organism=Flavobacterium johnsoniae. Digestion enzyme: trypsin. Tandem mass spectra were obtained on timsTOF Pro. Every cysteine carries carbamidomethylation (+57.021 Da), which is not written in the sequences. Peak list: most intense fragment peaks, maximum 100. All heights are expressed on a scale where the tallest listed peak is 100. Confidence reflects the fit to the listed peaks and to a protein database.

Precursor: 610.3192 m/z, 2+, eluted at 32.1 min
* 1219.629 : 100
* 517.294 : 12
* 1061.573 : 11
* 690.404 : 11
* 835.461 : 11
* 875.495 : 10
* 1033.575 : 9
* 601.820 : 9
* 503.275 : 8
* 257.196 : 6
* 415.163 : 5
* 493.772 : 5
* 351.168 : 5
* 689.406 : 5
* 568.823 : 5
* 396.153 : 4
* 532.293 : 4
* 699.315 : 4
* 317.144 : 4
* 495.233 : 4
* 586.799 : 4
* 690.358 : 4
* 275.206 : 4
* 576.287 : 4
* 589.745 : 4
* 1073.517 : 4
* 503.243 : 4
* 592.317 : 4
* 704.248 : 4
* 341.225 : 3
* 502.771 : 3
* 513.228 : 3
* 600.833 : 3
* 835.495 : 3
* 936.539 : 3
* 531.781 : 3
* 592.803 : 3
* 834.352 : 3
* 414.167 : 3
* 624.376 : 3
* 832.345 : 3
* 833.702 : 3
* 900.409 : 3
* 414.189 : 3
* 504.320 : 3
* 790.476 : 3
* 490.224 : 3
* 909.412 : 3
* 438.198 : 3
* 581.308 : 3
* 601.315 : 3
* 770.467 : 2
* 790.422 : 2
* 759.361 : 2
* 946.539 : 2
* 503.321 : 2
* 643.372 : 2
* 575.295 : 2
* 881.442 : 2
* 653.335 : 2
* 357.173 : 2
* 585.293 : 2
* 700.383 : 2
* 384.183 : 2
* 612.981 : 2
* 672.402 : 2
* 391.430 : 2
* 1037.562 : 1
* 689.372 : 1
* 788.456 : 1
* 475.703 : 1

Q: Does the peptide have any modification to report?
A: None to report.

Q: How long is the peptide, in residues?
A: 11 amino acid residues.

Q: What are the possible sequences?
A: {"GTGESVWDIKK": "99%"}

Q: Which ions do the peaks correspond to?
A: 257.20 = y_2-18 | 275.21 = y_2 | 414.17 = b_5-18 | 493.77 = y_8-18(2+) | 502.77 = y_8(2+) | 503.32 = y_4 | 513.23 = b_6-18 | 601.32 = p-18(2+) | 689.41 = y_5 | 699.32 = b_7-18 | 770.47 = y_6-18 | 788.46 = y_6 | 832.35 = b_8 | 875.50 = y_7 | 1061.57 = y_9 | 1073.52 = b_10 | 1219.63 = p